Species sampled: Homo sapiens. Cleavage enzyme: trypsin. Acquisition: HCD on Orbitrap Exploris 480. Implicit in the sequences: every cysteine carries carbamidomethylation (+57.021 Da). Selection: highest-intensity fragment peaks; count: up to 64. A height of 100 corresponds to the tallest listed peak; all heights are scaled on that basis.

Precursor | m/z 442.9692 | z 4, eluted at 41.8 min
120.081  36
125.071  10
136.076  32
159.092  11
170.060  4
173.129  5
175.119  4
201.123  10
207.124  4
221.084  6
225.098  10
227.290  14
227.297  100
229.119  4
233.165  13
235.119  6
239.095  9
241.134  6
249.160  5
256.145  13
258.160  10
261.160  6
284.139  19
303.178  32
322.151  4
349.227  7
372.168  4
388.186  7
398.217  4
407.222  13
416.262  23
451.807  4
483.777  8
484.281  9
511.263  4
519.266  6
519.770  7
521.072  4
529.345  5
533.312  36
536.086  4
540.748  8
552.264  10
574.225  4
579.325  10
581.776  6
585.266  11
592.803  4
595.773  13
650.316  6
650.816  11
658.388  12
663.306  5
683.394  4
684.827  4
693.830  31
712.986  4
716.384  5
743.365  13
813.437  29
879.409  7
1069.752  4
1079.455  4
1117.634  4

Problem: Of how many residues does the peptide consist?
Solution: 15 residues.

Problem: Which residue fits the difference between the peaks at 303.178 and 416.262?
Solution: The peaks are 113.084 apart, matching leucine or isoleucine (L/I) with residue mass 113.084.

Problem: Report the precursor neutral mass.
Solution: Using (m/z − 1.00728) × 4, the mass is 1767.848 Da.

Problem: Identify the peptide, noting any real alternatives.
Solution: PWVSDFSHPHYLAGR
Confidence in the match: confident, 99%

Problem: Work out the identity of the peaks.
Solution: immonium F = 120.081 | y3 = 303.178 | immonium Y = 136.076 | y12^2+ = 693.830 | y7 = 813.437 | y4 = 416.262 | b2 = 284.139 | a2 = 256.145 | y7^2+ = 407.222 | y13^2+ = 743.365 | b10^2+ = 595.773 | immonium W = 159.092 | b5 = 585.266 | y5 = 579.325 | int. SH = 225.098 | y9^2+ M+1 = 519.770 | int. HP = 235.119 | y11^2+ = 650.316 | y9^2+ = 519.266 | y6 = 716.384 | y1 = 175.119 | int. FSH = 372.168 | int. PHYL = 511.263 | int. SHP = 322.151 | y12-H2O^2+ = 684.827 | int. HP-CO = 207.124 | y10^2+ = 592.803

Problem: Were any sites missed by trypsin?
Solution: None were missed.

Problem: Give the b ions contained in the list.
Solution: b2, b5 and b10.

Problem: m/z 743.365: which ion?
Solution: The peak at m/z 743.365 is assigned to y13^2+, which represents the last 13 residues (VSDFSHPHYLAGR), charge 2+.

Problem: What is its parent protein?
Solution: Cytosolic non-specific dipeptidase (CNDP2, Q96KP4), residues 384 to 398.